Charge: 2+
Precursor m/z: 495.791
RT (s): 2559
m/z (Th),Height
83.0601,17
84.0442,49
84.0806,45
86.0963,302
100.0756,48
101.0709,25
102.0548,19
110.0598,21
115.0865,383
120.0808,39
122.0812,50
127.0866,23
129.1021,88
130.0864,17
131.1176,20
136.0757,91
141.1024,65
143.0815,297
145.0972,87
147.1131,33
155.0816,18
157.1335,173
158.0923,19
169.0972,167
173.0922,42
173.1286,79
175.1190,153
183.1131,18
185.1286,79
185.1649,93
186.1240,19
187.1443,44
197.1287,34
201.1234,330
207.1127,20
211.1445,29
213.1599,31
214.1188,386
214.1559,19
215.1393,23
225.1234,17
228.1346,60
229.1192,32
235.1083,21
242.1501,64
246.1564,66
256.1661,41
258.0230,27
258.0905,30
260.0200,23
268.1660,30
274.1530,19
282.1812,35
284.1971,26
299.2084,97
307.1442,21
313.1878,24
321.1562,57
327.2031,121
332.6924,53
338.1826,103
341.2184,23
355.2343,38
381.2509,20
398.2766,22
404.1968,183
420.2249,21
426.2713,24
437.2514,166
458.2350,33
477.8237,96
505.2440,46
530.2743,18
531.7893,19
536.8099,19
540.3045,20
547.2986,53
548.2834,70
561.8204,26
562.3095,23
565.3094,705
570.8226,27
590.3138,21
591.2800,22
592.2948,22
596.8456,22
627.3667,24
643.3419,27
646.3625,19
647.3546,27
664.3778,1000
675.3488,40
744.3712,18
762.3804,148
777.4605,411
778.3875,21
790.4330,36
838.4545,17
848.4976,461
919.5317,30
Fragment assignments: y1 (175.1190); y2 (338.1826); y3 (437.2514); y4 (565.3094); y5 (664.3778); y5++ (332.6924); y6 (777.4605); y7 (848.4976); y8 (919.5317); b2 (143.0815); b3 (214.1188); b4 (327.2031); b5 (426.2713); y1-NH3 (158.0923); y2-NH3 (321.1562); y3-NH3 (420.2249); y4-H2O (547.2986); y4-NH3 (548.2834); y5-NH3 (647.3546); a2 (115.0865); a3 (186.1240); a4 (299.2084); a5 (398.2766); AL-CO internal (157.1335); AL internal (185.1286); LV-CO internal (185.1649); LV internal (213.1599); VQ internal (228.1346); AAL internal (256.1661); ALV internal (284.1971); LVQ internal (341.2184); AALV internal (355.2343); immonium Q-NH3 (84.0442); immonium L/I (86.0963); immonium Q (101.0709); immonium Y (136.0757)
Leading candidate: AAALVQVYR, probability 99%
Share of listed intensity explained: 67%
Bond coverage: 8 of 8
From protein: CGL160/ATPI domain-containing protein (KIW84_074385, A0A9D4VS79)
Observed mass: 989.567 Da

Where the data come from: The sample comes from Lathyrus oleraceus. Proteolysis: trypsin. Instrument of acquisition: Orbitrap Eclipse.